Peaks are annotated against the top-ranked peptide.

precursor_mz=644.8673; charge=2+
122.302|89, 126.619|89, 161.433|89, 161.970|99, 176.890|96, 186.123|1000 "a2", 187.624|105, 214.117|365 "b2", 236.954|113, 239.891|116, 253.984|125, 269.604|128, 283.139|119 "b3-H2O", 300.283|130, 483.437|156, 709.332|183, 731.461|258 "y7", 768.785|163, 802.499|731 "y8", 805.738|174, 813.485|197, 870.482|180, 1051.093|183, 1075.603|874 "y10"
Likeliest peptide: NVSWAIASLSLK
Estimated confidence: strong, 90%
Calculated mass: 1287.7187 Da | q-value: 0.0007 | Precursor neutral mass: 1287.720 Da

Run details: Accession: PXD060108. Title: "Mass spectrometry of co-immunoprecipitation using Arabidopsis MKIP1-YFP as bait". Origin (species): Arabidopsis thaliana. Recorded for this sample: strain: Col-0; extract: anti-YFP co-immunoprecipitate. Digestion was done with trypsin. Instrument used: Q Exactive. The software merged each recognised isotope cluster into one peak at charge 1.